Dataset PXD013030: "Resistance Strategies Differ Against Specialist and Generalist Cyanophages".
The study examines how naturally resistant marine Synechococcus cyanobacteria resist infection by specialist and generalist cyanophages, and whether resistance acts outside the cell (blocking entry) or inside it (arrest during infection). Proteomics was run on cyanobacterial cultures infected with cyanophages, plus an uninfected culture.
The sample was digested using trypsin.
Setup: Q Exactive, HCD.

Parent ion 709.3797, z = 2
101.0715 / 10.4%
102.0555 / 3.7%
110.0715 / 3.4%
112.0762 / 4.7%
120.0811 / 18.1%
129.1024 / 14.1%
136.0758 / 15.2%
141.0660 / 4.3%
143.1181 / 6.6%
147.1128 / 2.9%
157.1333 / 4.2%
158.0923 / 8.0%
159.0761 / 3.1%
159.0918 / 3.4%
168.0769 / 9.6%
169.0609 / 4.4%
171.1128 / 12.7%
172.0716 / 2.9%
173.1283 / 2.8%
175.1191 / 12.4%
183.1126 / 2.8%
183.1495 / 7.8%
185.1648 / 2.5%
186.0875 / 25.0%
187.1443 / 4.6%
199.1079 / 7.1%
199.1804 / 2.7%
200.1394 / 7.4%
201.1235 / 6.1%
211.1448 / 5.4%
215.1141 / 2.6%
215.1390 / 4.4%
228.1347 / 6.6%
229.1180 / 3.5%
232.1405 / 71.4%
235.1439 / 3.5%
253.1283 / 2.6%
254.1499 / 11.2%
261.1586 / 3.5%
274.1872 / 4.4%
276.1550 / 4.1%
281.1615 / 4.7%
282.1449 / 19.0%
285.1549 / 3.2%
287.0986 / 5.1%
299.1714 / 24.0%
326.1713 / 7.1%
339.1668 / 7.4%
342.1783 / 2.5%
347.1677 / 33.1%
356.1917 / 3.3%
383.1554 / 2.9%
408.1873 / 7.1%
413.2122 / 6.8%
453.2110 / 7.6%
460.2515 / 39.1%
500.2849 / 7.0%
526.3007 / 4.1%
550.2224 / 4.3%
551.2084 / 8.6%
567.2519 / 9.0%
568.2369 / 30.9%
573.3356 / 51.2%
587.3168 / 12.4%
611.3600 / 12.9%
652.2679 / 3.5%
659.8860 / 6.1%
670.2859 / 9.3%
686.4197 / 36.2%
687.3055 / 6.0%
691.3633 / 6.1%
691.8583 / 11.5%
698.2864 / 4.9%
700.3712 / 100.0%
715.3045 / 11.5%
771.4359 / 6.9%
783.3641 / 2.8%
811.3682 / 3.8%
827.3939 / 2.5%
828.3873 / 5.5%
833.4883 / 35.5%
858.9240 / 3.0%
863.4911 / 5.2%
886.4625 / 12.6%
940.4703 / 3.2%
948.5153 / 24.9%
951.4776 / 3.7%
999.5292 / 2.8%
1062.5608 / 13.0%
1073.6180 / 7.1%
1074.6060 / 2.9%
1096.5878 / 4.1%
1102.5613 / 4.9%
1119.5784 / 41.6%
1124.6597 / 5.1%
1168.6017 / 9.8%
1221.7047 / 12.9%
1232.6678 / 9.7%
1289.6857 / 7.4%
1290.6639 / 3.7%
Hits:
1. QGLGNDFLLIDGR 0.50
2. QGLGNDFLLLDGR 0.50
Precursor neutral mass: 1416.745 Da
Marked peaks under the best match: 101.07 a1 | 120.08 immonium F | 143.12 internal GL-CO | 158.09 a2 | 168.08 b2-H2O | 169.06 b2-NH3 | 171.11 internal GL | 172.07 internal GN | 175.12 y1 | 186.09 b2 | 201.12 internal ID-CO | 215.11 y2-NH3 | 228.13 internal GLG | 229.12 internal ID | 232.14 y2 | 261.16 internal FL | 281.16 b3-H2O | 282.14 b3-NH3 | 285.15 internal LGN | 287.10 internal GND | 299.17 b3 | 339.17 b4-NH3 | 342.18 internal GLGN | 347.17 y3 | 356.19 b4 | 453.21 b5-NH3 | 460.25 y4 | 567.25 b6-H2O | 568.24 b6-NH3 | 573.34 y5 | 686.42 y6 | 700.37 precursor-H2O(2+) | 715.30 b7-NH3 | 828.39 b8-NH3 | 833.49 y7 | 948.52 y8 | 1062.56 y9 | 1102.56 y10-NH3 | 1119.58 y10 | 1168.60 b11-H2O | 1232.67 y11 | 1289.69 y12